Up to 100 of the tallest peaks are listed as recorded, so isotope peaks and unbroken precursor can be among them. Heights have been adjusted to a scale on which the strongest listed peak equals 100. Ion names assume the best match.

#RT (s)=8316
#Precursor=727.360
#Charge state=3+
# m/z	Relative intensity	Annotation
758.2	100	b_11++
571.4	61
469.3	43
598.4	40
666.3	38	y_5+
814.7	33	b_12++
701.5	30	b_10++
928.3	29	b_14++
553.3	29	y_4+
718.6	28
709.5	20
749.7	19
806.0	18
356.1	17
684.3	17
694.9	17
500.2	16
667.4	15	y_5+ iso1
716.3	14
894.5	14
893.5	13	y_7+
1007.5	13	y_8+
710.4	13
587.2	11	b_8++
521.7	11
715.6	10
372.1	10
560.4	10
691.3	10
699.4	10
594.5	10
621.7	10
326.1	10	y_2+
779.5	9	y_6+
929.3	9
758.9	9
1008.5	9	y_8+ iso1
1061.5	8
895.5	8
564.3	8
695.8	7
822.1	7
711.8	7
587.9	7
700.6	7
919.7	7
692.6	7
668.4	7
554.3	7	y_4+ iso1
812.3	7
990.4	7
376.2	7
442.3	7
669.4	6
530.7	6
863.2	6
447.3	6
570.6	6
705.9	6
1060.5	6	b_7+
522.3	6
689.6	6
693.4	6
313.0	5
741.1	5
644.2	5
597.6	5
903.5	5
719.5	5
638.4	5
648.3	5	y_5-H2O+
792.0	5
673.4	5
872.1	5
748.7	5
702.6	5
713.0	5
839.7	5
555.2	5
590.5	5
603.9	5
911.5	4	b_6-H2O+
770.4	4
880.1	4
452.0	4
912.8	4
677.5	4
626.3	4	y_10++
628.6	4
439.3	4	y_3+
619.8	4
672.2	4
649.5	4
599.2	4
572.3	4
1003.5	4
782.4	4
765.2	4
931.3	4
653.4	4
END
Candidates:
- (tmt)-QYFSSSMLNNIINLC(triox)R: tentative
Observed mass: 2179.058 Da

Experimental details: Sample: Homo sapiens. Conditions of this sample: fraction: 2. Protein digestion was performed with trypsin. Mass spectrometer: Orbitrap Fusion Lumos. Fragmentation method: CID. Low-resolution MS/MS; allow 0.5 m/z on fragment masses.